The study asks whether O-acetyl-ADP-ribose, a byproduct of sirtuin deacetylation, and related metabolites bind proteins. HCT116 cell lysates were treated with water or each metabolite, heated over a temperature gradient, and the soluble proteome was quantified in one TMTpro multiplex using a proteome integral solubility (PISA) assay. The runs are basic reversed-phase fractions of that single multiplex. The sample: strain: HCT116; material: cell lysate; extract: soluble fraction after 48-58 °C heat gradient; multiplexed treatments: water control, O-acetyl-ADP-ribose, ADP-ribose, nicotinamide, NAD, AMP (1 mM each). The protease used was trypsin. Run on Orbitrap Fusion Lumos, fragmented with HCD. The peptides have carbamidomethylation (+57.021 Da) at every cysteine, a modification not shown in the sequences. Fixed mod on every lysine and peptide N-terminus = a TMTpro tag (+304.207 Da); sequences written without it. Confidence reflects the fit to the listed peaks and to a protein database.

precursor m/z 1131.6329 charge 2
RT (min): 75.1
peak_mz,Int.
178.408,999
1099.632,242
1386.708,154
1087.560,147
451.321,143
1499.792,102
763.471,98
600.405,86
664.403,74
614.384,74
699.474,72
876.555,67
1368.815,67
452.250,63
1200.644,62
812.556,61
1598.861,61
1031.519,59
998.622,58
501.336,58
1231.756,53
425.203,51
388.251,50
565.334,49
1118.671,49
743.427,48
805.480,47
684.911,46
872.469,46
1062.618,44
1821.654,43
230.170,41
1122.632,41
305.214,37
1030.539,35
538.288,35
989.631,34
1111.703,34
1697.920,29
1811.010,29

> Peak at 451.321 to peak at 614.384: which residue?
The separation is 163.063, consistent with tyrosine (Y) at residue mass 163.063.

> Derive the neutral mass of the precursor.
2261.251 Da, from (m/z − 1.00728) × 2.

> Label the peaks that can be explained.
[(305.214, "intact tag"), (451.321, "y1+"), (452.250, "b1+"), (501.336, "b2-CH4SO+"), (565.334, "b2+"), (600.405, "b3-CH4SO+"), (614.384, "y2+"), (664.403, "b3+"), (699.474, "b4-CH4SO+"), (743.427, "y3+"), (763.471, "b4+"), (812.556, "b5-CH4SO+"), (872.469, "y4+"), (876.555, "b5+"), (998.622, "b7-CH4SO+"), (1030.539, "y6+"), (1062.618, "b7+"), (1087.560, "y7+"), (1099.632, "prec-CH4SO++"), (1111.703, "b8-CH4SO+"), (1122.632, "prec-H2O++"), (1200.644, "y8+"), (1386.708, "y10+"), (1499.792, "y11+"), (1598.861, "y12+"), (1697.920, "y13+"), (1811.010, "y14+")]

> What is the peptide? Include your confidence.
  M(ox)IVVLGEIGGTEEYK (prob. 0.99)